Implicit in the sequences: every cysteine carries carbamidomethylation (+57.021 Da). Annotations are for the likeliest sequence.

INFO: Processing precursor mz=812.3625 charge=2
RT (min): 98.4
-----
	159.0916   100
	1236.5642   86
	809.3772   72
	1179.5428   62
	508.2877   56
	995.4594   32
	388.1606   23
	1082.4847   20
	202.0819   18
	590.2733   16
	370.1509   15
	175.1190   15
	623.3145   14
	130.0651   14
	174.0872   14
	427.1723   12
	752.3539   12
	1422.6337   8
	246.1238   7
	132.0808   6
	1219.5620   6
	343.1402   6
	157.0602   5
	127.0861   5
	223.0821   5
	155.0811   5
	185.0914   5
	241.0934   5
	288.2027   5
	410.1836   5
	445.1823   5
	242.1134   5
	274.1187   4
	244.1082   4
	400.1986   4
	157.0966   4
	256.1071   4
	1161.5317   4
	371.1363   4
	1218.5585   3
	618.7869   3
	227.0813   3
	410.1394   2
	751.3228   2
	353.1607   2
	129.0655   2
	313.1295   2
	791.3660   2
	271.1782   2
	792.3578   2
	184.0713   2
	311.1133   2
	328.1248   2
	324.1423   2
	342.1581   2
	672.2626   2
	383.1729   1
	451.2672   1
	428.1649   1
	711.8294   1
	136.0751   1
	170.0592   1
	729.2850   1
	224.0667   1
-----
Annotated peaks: 175.1190 is y1 +R; 288.2027 is y2 +I; 451.2672 is y3 +Y; 508.2877 is y4 +G; 623.3145 is y5 +D; 752.3539 is y6 +E; 809.3772 is y7 +G; 995.4594 is y8 +W; 1082.4847 is y9 +S; 1179.5428 is y10 +P; 590.2733 is y10++; 1236.5642 is y11 +G; 618.7869 is y11++; 1422.6337 is y12 +W; 711.8294 is y12++; 202.0819 is b2 +NS; 388.1606 is b3 +W; 445.1823 is b4 +G; 271.1782 is y2-NH3; 791.3660 is y7-H2O; 792.3578 is y7-NH3; 1161.5317 is y10-H2O; 1218.5585 is y11-H2O; 184.0713 is b2-H2O; 370.1509 is b3-H2O; 371.1363 is b3-NH3; 427.1723 is b4-H2O; 174.0872 is a2; 127.0861 is int. GP-CO; 155.0811 is int. GP; 157.0966 is int. PS-CO; 185.0914 is int. PS; 242.1134 is int. GPS; 244.1082 is int. WG; 246.1238 is int. SW-CO; 256.1071 is int. SW-H2O; 274.1187 is int. SW; 672.2626 is int. PSWGED; 136.0751 is immonium Y; 159.0916 is immonium W
Sequences that fit:
* NSWGPSWGEDGYIR (prob. 99%)
PTMs: none | Monoisotopic mass: 1622.7114 Da | Error: -0.6 ppm | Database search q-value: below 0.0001 | Source protein: Cysteine proteinase (LOC100791699, I1M8Q5) | Location: 347-360 | Organism: Glycine max | Precursor neutral mass: 1622.710 Da

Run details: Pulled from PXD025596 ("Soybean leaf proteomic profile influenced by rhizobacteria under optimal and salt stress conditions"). The analysed material came from Glycine max. The sample: material: leaf; setting: growth chamber, vermiculite; time: 28 days after planting. The peptides result from digestion with trypsin. Instrument of acquisition: Q Exactive HF.